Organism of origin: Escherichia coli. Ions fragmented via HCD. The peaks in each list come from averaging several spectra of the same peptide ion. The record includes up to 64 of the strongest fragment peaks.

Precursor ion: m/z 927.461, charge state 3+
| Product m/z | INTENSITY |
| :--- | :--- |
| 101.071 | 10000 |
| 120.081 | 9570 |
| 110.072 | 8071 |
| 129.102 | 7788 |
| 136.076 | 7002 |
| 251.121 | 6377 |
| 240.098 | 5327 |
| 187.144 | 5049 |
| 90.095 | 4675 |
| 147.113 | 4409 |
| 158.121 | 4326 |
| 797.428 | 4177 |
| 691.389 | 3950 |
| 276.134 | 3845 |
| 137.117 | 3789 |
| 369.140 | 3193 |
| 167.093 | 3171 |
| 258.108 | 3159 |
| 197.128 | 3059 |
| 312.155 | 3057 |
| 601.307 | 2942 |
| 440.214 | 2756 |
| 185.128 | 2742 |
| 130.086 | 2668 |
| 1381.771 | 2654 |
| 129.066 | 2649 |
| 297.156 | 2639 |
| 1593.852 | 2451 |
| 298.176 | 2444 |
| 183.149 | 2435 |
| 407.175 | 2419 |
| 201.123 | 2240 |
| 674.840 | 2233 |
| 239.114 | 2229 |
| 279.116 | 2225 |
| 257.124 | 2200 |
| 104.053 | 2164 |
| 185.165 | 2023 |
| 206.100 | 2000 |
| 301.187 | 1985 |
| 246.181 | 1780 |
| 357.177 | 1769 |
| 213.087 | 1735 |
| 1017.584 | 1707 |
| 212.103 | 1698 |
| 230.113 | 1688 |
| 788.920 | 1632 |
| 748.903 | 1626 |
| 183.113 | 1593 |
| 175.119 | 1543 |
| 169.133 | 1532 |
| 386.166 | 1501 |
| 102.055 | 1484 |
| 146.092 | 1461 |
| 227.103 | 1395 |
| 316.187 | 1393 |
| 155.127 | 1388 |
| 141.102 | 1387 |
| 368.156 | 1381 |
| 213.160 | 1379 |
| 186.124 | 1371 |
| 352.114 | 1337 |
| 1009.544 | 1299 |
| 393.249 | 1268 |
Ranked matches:
1. MFQQEVTITAPNGLHTR[Trioxidation]PAAQF[Trioxidation]VK [60%]
Peak labels: y1 at 147.113, y2 at 246.181, b2 at 279.116, b3 at 407.175, y1-H2O at 129.102, y1-NH3 at 130.086, y5-NH3²⁺ at 312.155, a2 at 251.121, internal-TIT-H2O at 298.176, internal-TIT at 316.187, internal-QEV at 357.177, internal-QQE-H2O at 368.156, internal-QQE at 386.166, imm. Q at 101.071, imm. E at 102.055, imm. M at 104.053, imm. H at 110.072, imm. F at 120.081